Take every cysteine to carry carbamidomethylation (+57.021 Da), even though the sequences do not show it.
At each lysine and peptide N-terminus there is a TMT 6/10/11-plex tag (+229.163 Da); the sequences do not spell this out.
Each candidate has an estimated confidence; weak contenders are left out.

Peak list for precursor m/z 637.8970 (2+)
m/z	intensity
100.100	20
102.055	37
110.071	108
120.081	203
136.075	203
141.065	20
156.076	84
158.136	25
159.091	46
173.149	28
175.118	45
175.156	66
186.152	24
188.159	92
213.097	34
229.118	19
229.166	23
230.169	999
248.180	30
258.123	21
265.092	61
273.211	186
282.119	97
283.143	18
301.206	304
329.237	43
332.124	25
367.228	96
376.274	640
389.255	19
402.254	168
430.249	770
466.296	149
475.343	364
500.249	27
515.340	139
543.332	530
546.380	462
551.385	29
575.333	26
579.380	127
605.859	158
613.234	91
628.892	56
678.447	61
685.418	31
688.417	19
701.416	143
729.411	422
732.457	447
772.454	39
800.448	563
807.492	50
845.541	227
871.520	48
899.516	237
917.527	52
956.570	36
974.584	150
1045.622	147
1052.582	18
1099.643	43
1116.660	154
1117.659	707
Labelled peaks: 376.274 -> y1 +K | 475.343 -> y2 +V | 546.380 -> y3 +A | 732.457 -> y4 +W | 845.541 -> y5 +L | 974.584 -> y6 +E | 301.206 -> b1 +A | 430.249 -> b2 +E | 543.332 -> b3 +L | 729.411 -> b4 +W | 800.448 -> b5 +A | 899.516 -> b6 +V | 956.570 -> y6-H2O | 273.211 -> a1 | 402.254 -> a2 | 515.340 -> a3 | 701.416 -> a4 | 772.454 -> a5 | 871.520 -> a6 | 628.892 -> prec-H2O++ | 258.123 -> int WA | 500.249 -> int ELWA | 102.055 -> imm E | 159.091 -> imm W | 230.169 -> cleaved tag
Best hit: AELWAVK (prob. 0.99)
Elemental formula: C55[13C]8H101N11[15N]2O14; Calculated monoisotopic mass: 1273.7800 Da; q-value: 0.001; Organism: Nematostella vectensis; Observed mass: 1273.779 Da; Order not fixed by the main ion series: none

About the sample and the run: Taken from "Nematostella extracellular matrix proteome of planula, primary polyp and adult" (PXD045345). The sample was taken from Nematostella vectensis. The sample: material: decellularized mesoglea (extracellular matrix). enzyme=trypsin. Instrument of acquisition: Q Exactive.